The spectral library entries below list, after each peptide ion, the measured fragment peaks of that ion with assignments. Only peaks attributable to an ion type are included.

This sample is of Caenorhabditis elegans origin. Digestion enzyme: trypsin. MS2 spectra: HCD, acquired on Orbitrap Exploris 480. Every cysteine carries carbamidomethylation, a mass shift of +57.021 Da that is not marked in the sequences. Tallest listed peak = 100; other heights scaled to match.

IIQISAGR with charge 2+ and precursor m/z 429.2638
129.065|2 [AG internal]
158.091|3 [y1-NH3]
175.118|7 [y1]
195.607|5 [y4 2+]
199.179|66 [a2]
214.153|6 [IQ-CO internal]
215.113|4 [y2-NH3]
227.174|16 [b2]
232.140|6 [y2]
242.148|10 [IQ internal]
303.177|5 [y3]
307.172|20 [y6-H2O 2+]
355.233|9 [b3]
373.177|3 [y4-NH3]
390.208|32 [y4]
485.282|3 [y5-H2O]
503.291|44 [y5]
613.340|9 [y6-H2O]
614.325|19 [y6-NH3]
631.348|100 [y6]
744.434|12 [y7]
Chance of being right: 99%

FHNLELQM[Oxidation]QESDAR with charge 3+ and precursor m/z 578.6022
120.081|10 [F immonium]
175.118|24 [y1]
246.155|100 [y2]
257.139|15 [a2]
280.129|10 [y5-H2O 2+]
285.133|51 [b2]
344.153|7 [y3-NH3]
357.177|8 [NLE internal]
361.182|10 [y3]
399.175|26 [b3]
433.214|9 [b7-NH3 2+]
448.212|44 [y4]
512.261|14 [b4]
559.241|13 [y5-H2O]
641.301|63 [b5]
688.279|28 [y6-NH3]
705.313|60 [y6]
736.376|8 [b6-H2O]
754.380|38 [b6]
788.351|26 [y7-CH4SO]
852.344|28 [y7]
882.450|22 [b7]
Chance of being right: 99%